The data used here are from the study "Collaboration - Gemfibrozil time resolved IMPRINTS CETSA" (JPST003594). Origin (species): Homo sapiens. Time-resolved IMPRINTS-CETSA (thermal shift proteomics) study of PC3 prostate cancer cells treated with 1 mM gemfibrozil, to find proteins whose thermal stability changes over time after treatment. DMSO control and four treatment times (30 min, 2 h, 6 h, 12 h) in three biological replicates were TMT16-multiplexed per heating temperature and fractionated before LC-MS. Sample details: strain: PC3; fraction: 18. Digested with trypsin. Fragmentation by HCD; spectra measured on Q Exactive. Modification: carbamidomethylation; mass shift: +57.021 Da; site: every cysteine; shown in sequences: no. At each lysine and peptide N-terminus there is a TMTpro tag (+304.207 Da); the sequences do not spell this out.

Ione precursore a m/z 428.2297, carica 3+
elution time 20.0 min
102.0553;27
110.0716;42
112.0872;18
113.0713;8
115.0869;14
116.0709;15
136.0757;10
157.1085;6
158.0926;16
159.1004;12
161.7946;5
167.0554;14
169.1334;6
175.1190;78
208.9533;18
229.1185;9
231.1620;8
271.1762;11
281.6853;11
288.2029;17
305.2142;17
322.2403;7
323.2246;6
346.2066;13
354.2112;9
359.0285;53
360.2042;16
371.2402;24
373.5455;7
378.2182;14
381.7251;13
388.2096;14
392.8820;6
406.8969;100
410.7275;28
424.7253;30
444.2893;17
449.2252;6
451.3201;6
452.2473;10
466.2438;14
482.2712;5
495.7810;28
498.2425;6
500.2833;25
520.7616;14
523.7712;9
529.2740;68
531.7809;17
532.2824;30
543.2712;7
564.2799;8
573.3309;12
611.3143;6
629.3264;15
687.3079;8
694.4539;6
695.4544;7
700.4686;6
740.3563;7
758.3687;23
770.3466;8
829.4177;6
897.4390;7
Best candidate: REEEM(+15.99)IR - 99%
PTMs: oxidation on M5 | Chemical formula: C46[13C]7H92N14[15N]2O18S | Mass error: +0.1 ppm | Share of listed intensity explained: 42% | Cleavages seen: 5 of 6 | From protein: Paraspeckle component 1 (PSPC1, Q8WXF1) | Neutral mass: 1281.667 Da
Explained peaks: 175.1190 y1+; 288.2029 y2+; 564.2799 y4+; 231.1620 b1++; 360.2042 b3++; 424.7253 b4++; 498.2425 b5++; 157.1085 y1-H2O+; 158.0926 y1-NH3+; 271.1762 y2-NH3+; 371.2402 y3-CH4SO+; 500.2833 y4-CH4SO+; 629.3264 y5-CH4SO+; 758.3687 y6-CH4SO+; 573.3309 b2-NH3+; 406.8969 prec-CH4SO+++; 102.0553 imm E; 112.0872 imm R-NH3; 305.2142 cleaved tag